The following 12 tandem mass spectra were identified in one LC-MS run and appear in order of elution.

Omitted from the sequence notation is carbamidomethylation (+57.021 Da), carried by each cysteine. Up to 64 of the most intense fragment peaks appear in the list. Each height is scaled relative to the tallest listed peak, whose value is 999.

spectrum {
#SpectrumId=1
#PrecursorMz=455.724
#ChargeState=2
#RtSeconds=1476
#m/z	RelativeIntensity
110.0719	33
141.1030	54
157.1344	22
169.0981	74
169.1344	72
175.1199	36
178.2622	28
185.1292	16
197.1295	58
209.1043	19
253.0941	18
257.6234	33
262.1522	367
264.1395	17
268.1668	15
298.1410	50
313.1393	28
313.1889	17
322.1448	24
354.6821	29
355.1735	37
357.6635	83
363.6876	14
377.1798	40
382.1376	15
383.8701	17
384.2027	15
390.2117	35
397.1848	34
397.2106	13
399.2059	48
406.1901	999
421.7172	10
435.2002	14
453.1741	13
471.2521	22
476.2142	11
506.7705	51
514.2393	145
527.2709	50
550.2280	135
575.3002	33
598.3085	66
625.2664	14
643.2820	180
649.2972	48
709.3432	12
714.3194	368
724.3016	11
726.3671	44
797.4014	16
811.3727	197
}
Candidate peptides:
1. VPAEHDSR	high, 99%
Elemental formula: C37H59N13O14 | Calculated monoisotopic mass: 909.4304 Da | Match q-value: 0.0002 | Precursor neutral mass: 909.433 Da
Matched peaks: imm(H) (110.0719), internal PA-28 (141.1030), internal PA (169.0981), a2 (169.1344), y1 (175.1199), b2 (197.1295), internal HD (253.0941), y4^2 (257.6234), y2 (262.1522), b3 (268.1668), internal PAE (298.1410), y5-18^2 (313.1393), y5^2 (322.1448), y6^2 (357.6635), y3 (377.1798), internal EHD (382.1376), y7-18^2 (397.1848), b4 (397.2106), y7^2 (406.1901), internal PAEH (435.2002), internal AEHD (453.1741), y4 (514.2393), internal PAEHD (550.2280), y5-18 (625.2664), y5 (643.2820), b6 (649.2972), y6 (714.3194), y7 (811.3727)

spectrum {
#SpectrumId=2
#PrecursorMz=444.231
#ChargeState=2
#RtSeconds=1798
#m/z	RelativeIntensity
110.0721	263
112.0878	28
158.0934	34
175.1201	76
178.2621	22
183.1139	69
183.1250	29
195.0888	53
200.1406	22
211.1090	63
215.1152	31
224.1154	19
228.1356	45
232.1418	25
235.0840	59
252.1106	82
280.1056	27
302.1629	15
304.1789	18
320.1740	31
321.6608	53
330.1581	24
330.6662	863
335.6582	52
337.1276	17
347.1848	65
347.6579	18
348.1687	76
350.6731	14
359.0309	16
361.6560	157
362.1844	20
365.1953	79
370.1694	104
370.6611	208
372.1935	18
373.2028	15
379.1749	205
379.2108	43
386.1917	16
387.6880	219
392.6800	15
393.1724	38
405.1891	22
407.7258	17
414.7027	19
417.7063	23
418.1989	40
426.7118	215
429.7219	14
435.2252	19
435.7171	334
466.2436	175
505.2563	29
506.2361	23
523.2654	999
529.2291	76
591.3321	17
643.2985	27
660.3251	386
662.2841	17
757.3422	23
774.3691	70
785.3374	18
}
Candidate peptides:
1. LNHGSFGR	high, 99%
Elemental formula: C38H58N14O11 | Calculated monoisotopic mass: 886.4409 Da | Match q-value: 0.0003 | Precursor neutral mass: 886.447 Da
Matched peaks: imm(H) (110.0721), imm(R-17) (112.0878), y1-17 (158.0934), y1 (175.1201), internal HG (195.0888), a2 (200.1406), b2-17 (211.1090), y2-17 (215.1152), internal NH-28 (224.1154), b2 (228.1356), y2 (232.1418), internal NH (252.1106), y6-18^2 (321.6608), y6^2 (330.6662), b3-18 (347.1848), b3-17 (348.1687), y3-17 (362.1844), b3 (365.1953), y7-17^2 (379.1749), y3 (379.2108), y7^2 (387.6880), b4-17 (405.1891), precursor-18^2 (435.2252), precursor-17^2 (435.7171), y4 (466.2436), y5-18 (505.2563), y5-17 (506.2361), y5 (523.2654), y6-17 (643.2985), y6 (660.3251), y7-17 (757.3422), y7 (774.3691)

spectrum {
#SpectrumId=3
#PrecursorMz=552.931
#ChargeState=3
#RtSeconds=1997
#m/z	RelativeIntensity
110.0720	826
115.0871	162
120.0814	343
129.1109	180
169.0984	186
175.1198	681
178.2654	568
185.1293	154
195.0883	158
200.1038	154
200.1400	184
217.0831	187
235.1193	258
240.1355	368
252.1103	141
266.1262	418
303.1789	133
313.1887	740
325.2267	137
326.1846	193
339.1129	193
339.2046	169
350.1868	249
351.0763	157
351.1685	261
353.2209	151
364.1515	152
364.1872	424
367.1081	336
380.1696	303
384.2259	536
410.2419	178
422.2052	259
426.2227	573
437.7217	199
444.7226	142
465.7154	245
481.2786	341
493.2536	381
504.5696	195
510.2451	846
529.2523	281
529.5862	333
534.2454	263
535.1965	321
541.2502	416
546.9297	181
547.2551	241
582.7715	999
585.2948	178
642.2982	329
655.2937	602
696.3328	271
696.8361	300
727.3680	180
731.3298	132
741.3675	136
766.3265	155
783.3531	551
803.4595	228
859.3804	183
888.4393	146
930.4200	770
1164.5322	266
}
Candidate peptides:
1. AGHNIPHFQNDGGHR	high, 99%
Elemental formula: C70H101N27O21 | Calculated monoisotopic mass: 1655.7665 Da | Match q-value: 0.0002 | Precursor neutral mass: 1655.771 Da
Matched peaks: imm(H) (110.0720), imm(F) (120.0814), y1 (175.1198), internal GH (195.0883), internal PH (235.1193), internal HN (252.1103), b3 (266.1262), b7^2 (364.1872), b4 (380.1696), y4 (426.2227), b8^2 (437.7217), y8^2 (465.7154), b5 (493.2536), y13^3 (510.2451), y14^3 (529.2523), y14^3 13C (529.5862), y9^2 (534.2454), y5 (541.2502), precursor-18^3 (546.9297), precursor-17^3 (547.2551), y10^2 (582.7715), y6 (655.2937), y12^2 (696.3328), y12^2 13C (696.8361), b7 (727.3680), y7-17 (766.3265), y7 (783.3531), y8 (930.4200), y10 (1164.5322)

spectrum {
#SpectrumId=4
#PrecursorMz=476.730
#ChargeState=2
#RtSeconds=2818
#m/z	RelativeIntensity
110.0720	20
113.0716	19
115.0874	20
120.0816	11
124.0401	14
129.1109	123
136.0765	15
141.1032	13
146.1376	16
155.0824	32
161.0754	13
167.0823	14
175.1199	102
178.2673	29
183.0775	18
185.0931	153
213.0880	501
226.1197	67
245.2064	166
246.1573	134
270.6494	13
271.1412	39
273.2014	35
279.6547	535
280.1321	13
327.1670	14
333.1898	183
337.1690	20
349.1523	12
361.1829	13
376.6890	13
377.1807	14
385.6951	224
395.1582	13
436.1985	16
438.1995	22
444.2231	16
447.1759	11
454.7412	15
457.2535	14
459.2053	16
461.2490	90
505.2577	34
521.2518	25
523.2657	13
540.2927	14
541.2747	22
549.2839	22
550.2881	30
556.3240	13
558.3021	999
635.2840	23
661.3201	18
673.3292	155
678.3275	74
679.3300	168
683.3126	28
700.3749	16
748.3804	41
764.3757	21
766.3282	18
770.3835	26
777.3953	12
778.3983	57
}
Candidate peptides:
1. (-17.03)-QAPDPQSAR	high, 99%
Elemental formula: C39H61N13O15 | Calculated monoisotopic mass: 951.4410 Da | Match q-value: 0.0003 | Precursor neutral mass: 951.445 Da
Matched peaks: a2 (155.0824), y1 (175.1199), b2 (183.0775), internal PD-28 (185.0931), internal PD (213.0880), internal PQ (226.1197), y2 (246.1573), y5-18^2 (270.6494), y5-17^2 (271.1412), y5^2 (279.6547), b3 (280.1321), y3 (333.1898), y6^2 (337.1690), y7-18^2 (376.6890), y7-17^2 (377.1807), y7^2 (385.6951), b4 (395.1582), internal PDPQ (438.1995), y4-17 (444.2231), y4 (461.2490), y5-18 (540.2927), y5-17 (541.2747), y5 (558.3021), y6 (673.3292), y7 (770.3835)

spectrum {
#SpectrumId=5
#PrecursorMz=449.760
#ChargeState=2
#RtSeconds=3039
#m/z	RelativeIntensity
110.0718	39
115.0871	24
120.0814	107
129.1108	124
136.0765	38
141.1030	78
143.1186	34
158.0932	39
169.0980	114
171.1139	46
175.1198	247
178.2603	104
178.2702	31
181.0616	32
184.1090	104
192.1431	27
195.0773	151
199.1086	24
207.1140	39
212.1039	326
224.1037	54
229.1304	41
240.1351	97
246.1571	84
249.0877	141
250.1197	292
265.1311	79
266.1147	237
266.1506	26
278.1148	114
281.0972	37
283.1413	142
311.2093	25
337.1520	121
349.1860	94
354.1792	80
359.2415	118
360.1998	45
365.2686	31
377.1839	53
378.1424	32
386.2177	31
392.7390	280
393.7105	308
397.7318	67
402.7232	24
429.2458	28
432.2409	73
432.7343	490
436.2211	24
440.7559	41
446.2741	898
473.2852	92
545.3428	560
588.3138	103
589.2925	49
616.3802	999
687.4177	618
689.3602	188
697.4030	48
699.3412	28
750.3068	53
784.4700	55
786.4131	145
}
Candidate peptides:
1. NPAAVSLAR	high, 99%
Elemental formula: C38H67N13O12 | Calculated monoisotopic mass: 897.5032 Da | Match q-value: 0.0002 | Precursor neutral mass: 897.505 Da
Matched peaks: internal PA-28 (141.1030), internal AV-28 (143.1186), y1-17 (158.0932), internal PA (169.0980), internal AV (171.1139), y1 (175.1198), a2 (184.1090), b2-17 (195.0773), b2 (212.1039), y2-17 (229.1304), internal PAA (240.1351), y2 (246.1571), b3-18 (265.1311), b3-17 (266.1147), b3 (283.1413), b4-17 (337.1520), b4 (354.1792), y3 (359.2415), y8^2 (392.7390), y4-17 (429.2458), b5-17 (436.2211), precursor-18^2 (440.7559), y4 (446.2741), y5 (545.3428), y6 (616.3802), y7 (687.4177), y8 (784.4700)

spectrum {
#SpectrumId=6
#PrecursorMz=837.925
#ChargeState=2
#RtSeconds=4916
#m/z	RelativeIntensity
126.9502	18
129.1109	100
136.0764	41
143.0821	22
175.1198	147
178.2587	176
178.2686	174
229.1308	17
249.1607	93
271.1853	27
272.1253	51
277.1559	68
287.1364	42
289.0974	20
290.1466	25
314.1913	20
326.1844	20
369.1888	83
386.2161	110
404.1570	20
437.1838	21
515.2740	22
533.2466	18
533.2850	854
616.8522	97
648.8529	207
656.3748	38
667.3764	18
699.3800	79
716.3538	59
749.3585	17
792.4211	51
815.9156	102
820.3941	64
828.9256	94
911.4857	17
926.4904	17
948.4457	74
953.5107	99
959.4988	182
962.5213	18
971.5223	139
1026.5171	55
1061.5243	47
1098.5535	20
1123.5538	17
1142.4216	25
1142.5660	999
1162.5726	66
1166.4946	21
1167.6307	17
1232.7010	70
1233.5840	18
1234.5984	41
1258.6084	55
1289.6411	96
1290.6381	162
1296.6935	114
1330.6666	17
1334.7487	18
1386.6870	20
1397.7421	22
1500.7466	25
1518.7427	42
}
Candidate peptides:
1. AGGTICRPITDFPGGR	fairly high, 90%
Elemental formula: C71H115N23O22S | Calculated monoisotopic mass: 1673.8308 Da | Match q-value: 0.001 | Precursor neutral mass: 1673.835 Da
Matched peaks: y1 (175.1198), b4 (287.1364), y4-17 (369.1888), y4 (386.2161), y5 (533.2850), b7 (716.3538), y7 (749.3585), precursor-18^2 (828.9256), b9 (926.4904), y9 (959.4988), b11 (1142.5660), y11-17 (1258.6084), b12 (1289.6411), b13 (1386.6870)

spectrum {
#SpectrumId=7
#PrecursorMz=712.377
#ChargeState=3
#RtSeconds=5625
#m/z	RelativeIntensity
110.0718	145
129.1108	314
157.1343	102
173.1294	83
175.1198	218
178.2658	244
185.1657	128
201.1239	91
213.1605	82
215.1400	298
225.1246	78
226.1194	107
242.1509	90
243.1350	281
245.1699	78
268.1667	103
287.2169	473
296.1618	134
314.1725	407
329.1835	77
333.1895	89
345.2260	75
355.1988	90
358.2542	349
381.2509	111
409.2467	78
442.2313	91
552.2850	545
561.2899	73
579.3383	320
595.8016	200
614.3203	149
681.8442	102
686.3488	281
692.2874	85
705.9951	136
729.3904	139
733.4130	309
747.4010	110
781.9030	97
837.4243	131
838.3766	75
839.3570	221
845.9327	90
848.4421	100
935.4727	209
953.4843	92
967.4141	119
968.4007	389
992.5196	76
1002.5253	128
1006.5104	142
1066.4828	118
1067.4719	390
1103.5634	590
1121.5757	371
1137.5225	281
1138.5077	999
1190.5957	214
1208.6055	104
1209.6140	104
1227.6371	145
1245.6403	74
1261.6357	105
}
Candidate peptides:
1. ELAIQSLTASPASDTAPHGIR	fairly high, 90%
Elemental formula: C91H151N27O32 | Calculated monoisotopic mass: 2134.1018 Da | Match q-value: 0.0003 | Precursor neutral mass: 2134.109 Da
Matched peaks: imm(H) (110.0718), internal SL-28 (173.1294), y1 (175.1198), internal SL (201.1239), a2 (215.1400), b2-18 (225.1246), internal IQ (242.1509), b2 (243.1350), b3-18 (296.1618), b3 (314.1725), internal IQS (329.1835), y3 (345.2260), b4-18 (409.2467), y11-18^2 (552.2850), y11^2 (561.2899), y5 (579.3383), y12-18^2 (595.8016), y14-18^2 (681.8442), y7-18 (733.4130), y16-18^2 (781.9030), y17-18^2 (845.9327), y8-18 (848.4421), y9-18 (935.4727), y9 (953.4843), y10-18 (1006.5104), y11-18 (1103.5634), y11 (1121.5757), y12-18 (1190.5957), y12 (1208.6055), y12 13C (1209.6140), y13-18 (1261.6357)

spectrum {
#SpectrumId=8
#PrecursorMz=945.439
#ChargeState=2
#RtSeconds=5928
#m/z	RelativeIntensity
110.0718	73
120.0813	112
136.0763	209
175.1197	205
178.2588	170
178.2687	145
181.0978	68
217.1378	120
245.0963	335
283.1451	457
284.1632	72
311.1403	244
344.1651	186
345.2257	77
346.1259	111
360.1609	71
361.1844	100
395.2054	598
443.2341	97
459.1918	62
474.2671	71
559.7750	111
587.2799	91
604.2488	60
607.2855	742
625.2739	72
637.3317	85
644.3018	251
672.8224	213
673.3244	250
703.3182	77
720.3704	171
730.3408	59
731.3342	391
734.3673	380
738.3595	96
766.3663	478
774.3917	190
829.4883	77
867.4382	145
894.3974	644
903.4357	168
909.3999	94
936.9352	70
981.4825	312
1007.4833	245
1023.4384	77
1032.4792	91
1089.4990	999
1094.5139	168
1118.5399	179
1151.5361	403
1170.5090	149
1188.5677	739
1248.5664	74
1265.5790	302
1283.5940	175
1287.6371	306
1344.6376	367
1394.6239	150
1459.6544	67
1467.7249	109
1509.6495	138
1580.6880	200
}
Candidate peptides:
1. VTTEDPEHNFIPDYGR	high, 99%
Elemental formula: C83H120N22O29 | Calculated monoisotopic mass: 1888.8592 Da | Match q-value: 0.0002 | Precursor neutral mass: 1888.863 Da
Matched peaks: imm(H) (110.0718), imm(F) (120.0813), imm(Y) (136.0763), y1 (175.1197), b3-18 (284.1632), internal TED (346.1259), y3 (395.2054), y9^2 (559.7750), y5 (607.2855), internal PEHNF (625.2739), y11^2 (672.8224), y11^2 13C (673.3244), y6 (720.3704), y12^2 (730.3408), internal PEHNFI (738.3595), y7 (867.4382), b8 (909.3999), precursor-17^2 (936.9352), y8 (981.4825), b9 (1023.4384), y9 (1118.5399), b10 (1170.5090), b11-18 (1265.5790), b11 (1283.5940), y11 (1344.6376), y12 (1459.6544)
Probable co-eluting peptide: YFADENGSIYSGPEGER, 2+, precursor 945.91. Ions: b2 (311.1403), y3 (361.1844), y5 (587.2799), y6 (644.3018), y7 (731.3342), y8 (894.3974), y9 (1007.4833), y10 (1094.5139), y11 (1151.5361), y13 (1394.6239), y14 (1509.6495), y15 (1580.6880)

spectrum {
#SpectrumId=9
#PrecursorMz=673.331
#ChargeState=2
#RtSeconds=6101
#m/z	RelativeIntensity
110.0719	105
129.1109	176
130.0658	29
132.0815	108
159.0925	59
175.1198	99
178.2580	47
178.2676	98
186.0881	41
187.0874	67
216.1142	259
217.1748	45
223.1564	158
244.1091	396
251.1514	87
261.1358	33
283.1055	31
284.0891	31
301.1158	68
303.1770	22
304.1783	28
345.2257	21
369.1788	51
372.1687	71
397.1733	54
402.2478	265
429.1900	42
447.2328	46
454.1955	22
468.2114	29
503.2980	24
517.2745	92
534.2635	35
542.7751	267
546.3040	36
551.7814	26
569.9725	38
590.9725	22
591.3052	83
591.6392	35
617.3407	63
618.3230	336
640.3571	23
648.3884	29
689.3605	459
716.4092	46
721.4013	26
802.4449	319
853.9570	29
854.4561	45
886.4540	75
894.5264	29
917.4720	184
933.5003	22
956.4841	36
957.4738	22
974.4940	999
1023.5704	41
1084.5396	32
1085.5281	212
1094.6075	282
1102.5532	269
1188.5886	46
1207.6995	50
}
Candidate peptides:
1. GWQGDLATDGGLR	high, 99%
Elemental formula: C57H88N18O20 | Calculated monoisotopic mass: 1344.6422 Da | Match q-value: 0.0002 | Precursor neutral mass: 1344.647 Da
Matched peaks: imm(W) (159.0925), y1 (175.1198), internal QG (186.0881), a2 (216.1142), b2 (244.1091), internal QGD (301.1158), y3 (345.2257), b3 (372.1687), y4 (402.2478), b4 (429.1900), y5 (517.2745), y11-18^2 (542.7751), y11^2 (551.7814), y6 (618.3230), y7 (689.3605), y8 (802.4449), y9 (917.4720), y10-18 (956.4841), y10-17 (957.4738), y10 (974.4940), y11-18 (1084.5396), y11-17 (1085.5281), y11 (1102.5532)

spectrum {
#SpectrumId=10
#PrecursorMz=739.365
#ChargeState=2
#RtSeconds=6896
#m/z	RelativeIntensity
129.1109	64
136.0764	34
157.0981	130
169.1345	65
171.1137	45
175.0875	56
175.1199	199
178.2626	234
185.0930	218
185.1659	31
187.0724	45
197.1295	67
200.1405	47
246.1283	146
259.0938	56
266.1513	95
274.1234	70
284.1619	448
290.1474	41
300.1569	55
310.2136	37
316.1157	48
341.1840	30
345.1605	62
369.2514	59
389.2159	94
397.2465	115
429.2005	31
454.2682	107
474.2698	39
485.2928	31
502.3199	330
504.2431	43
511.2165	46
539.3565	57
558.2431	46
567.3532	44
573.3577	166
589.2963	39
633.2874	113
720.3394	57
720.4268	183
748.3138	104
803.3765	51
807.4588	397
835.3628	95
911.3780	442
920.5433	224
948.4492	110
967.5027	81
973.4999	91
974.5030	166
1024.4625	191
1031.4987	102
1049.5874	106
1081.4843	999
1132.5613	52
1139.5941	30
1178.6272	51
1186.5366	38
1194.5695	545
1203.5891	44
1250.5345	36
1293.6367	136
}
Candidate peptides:
1. SPVLGIYDEDVDR	high, 99%
Elemental formula: C64H100N16O24 | Calculated monoisotopic mass: 1476.7096 Da | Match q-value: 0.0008 | Precursor neutral mass: 1476.715 Da
Matched peaks: imm(Y) (136.0764), a2 (157.0981), internal PV-28 (169.1345), internal LG (171.1137), y1 (175.1199), b2 (185.0930), internal PV (197.1295), b3-18 (266.1513), b3 (284.1619), y2 (290.1474), internal PVL (310.2136), a4 (369.2514), y3 (389.2159), b4 (397.2465), b5 (454.2682), y4 (504.2431), a6 (539.3565), b6 (567.3532), y5 (633.2874), y6 (748.3138), y7 (911.3780), y8 (1024.4625), y9 (1081.4843), y10 (1194.5695), y11 (1293.6367)

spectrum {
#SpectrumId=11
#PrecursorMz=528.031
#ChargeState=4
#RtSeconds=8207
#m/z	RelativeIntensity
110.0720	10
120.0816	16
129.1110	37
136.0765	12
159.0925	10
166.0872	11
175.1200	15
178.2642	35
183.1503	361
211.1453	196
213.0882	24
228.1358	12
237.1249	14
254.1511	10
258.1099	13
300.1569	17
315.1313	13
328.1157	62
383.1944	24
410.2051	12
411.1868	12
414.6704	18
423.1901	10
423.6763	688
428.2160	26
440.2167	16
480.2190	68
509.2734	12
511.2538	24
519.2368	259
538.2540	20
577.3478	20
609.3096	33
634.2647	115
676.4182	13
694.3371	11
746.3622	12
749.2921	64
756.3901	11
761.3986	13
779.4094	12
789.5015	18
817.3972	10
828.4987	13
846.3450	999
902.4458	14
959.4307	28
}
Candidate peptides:
1. LVHGEGVSIGMVLAHEFSAR	fairly high, 90%
Elemental formula: C93H149N27O27S | Calculated monoisotopic mass: 2108.0837 Da | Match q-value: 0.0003 | Precursor neutral mass: 2108.095 Da
Matched peaks: imm(H) (110.0720), imm(F) (120.0816), y1 (175.1200), y6 (746.3622), b8-18 (761.3986), b8 (779.4094), y7 (817.3972)

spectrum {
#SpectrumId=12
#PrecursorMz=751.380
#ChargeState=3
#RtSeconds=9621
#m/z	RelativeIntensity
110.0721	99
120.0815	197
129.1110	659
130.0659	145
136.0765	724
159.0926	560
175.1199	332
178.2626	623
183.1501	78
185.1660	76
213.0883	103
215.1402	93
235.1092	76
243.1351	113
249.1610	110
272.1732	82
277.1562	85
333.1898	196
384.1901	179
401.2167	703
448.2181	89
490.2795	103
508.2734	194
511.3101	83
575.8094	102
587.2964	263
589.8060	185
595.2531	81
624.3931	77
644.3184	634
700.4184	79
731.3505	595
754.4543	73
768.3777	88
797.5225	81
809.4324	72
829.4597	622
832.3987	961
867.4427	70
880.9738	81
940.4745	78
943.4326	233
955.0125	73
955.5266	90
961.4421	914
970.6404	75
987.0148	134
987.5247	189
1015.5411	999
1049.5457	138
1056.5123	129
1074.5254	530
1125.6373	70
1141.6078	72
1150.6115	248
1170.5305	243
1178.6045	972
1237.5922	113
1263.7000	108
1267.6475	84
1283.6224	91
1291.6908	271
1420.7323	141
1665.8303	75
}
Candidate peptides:
1. YAVRPIEWYLETSGWPER	high, 99%
Elemental formula: C106H150N26O29 | Calculated monoisotopic mass: 2251.1062 Da | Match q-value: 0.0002 | Precursor neutral mass: 2251.118 Da
Matched peaks: imm(Y) (136.0765), imm(W) (159.0926), y1 (175.1199), internal IE-28 (215.1402), b2 (235.1092), internal IE (243.1351), internal YL-28 (249.1610), internal YL (277.1562), y3-17 (384.1901), y3 (401.2167), b4 (490.2795), b8^2 (508.2734), y4 (587.2964), b9^2 (589.8060), y5 (644.3184), b6 (700.4184), y6 (731.3505), b7 (829.4597), y7 (832.3987), y8-18 (943.4326), y8 (961.4421), b8 (1015.5411), y9-18 (1056.5123), y9 (1074.5254), a9 (1150.6115), b9 (1178.6045), y10 (1237.5922), a10 (1263.7000), b10 (1291.6908), b11 (1420.7323), b14 (1665.8303)

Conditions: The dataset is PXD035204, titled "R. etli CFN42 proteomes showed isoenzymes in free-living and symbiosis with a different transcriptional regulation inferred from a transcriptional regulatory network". Origin (species): Rhizobium etli CFN 42. The sample: strain: CFN42; material: bacteroids from root nodules; setting: symbiosis with Phaseolus vulgaris; time: 18 days post-inoculation. Peptides were produced with trypsin as the protease. Acquisition details: instrument LTQ, fragmentation HCD.